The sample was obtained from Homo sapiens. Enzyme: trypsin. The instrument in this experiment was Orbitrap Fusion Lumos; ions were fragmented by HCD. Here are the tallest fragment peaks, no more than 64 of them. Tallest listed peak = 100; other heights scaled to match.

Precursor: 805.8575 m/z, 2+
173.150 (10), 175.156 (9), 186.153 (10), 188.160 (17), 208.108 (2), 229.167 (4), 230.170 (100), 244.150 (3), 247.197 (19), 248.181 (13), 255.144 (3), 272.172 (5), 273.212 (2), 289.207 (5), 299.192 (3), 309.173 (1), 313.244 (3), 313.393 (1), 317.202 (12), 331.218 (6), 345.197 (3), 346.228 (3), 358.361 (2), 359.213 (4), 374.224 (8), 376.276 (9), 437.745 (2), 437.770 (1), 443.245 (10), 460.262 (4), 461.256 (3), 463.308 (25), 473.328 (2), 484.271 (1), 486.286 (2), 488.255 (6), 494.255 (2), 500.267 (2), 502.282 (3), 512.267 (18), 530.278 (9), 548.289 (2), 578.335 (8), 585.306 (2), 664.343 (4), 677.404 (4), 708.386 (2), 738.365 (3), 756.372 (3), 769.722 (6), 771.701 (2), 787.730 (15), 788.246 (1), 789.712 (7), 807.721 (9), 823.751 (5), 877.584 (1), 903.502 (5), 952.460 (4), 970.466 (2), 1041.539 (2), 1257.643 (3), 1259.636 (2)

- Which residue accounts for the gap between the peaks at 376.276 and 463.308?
  The match is serine (S): gap 87.032, residue mass 87.032.

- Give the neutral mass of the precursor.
  By the relation M = (m/z − 1.00728) × 2, M is 1609.700 Da.

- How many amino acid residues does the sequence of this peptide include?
  A total of 10 residues.

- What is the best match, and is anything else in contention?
  (tmt)-SGS(ph)S(ph)PEVDSK(tmt) - almost certain

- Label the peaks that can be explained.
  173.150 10 none
175.156 9 none
186.153 10 none
188.160 17 none
208.108 2 none
229.167 4 none
230.170 100 tag ion
244.150 3 none
247.197 19 none
248.181 13 none
255.144 3 none
272.172 5 none
273.212 2 none
289.207 5 a1
299.192 3 none
309.173 1 none
313.244 3 none
313.393 1 none
317.202 12 b1
331.218 6 none
345.197 3 none
346.228 3 a2
358.361 2 none
359.213 4 none
374.224 8 b2
376.276 9 y1
437.745 2 none
437.770 1 none
443.245 10 b3-H3PO4
460.262 4 none
461.256 3 none
463.308 25 y2
473.328 2 none
484.271 1 none
486.286 2 none
488.255 6 none
494.255 2 none
500.267 2 none
502.282 3 none
512.267 18 none
530.278 9 none
548.289 2 none
578.335 8 y3
585.306 2 none
664.343 4 none
677.404 4 y4
708.386 2 none
738.365 3 none
756.372 3 none
769.722 6 none
771.701 2 none
787.730 15 none
788.246 1 none
789.712 7 none
807.721 9 none
823.751 5 none
877.584 1 none
903.502 5 y6
952.460 4 none
970.466 2 none
1041.539 2 none
1257.643 3 none
1259.636 2 none

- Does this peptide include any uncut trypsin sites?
  No.

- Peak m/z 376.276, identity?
  mz=376.276; ion=y1; description=the last residue (K), charge 1+

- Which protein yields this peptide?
  Serine/arginine repetitive matrix protein 2 (SRRM2, Q9UQ35), residues 1579 to 1588.